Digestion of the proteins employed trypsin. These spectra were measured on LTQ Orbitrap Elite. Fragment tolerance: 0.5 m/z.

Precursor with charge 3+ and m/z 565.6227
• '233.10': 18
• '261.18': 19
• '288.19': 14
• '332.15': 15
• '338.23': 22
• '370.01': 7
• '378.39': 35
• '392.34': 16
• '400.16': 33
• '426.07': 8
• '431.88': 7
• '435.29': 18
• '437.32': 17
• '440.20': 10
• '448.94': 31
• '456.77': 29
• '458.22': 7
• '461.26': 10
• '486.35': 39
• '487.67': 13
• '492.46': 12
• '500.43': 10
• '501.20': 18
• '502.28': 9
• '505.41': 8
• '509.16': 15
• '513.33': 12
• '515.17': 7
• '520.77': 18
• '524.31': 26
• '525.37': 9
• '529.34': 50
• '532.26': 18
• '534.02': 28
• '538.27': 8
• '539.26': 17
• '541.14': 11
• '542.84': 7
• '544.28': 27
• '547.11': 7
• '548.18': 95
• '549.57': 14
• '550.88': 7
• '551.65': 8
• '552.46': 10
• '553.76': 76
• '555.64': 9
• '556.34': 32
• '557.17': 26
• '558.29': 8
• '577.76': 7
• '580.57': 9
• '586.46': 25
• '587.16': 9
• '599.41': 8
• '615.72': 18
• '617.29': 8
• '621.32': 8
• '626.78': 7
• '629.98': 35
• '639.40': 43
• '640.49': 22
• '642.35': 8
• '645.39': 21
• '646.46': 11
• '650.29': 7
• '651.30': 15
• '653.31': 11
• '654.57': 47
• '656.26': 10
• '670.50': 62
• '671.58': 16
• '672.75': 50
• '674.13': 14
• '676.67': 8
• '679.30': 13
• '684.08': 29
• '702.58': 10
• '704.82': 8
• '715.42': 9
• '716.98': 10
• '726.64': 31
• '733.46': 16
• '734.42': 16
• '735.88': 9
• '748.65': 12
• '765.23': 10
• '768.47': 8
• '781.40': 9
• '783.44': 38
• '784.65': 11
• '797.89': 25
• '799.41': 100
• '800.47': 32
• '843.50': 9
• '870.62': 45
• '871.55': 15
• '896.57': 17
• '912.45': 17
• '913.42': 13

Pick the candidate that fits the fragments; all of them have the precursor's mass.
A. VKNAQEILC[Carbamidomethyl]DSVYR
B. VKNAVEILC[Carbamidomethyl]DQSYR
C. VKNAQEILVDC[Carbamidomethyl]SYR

Candidate A. A count of matched b and y ions gives 20 for A, 4 for B and 16 for C.

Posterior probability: 0.99
Ion assignments: 338.23 is y2, 392.34 is b7^2, 437.32 is y3, 448.94 is b8^2, 456.77 is y7^2, 513.33 is y8^2 or a5, 524.31 is y4, 525.37 is y4 13C, 586.46 is b10^2, 629.98 is b11^2, 639.40 is y5, 640.49 is y5 13C, 670.50 is b6, 671.58 is b6 13C, 734.42 is y12^2, 781.40 is y6-H2O, 783.44 is b7, 799.41 is y6, 800.47 is y6 13C, 896.57 is b8, 912.45 is y7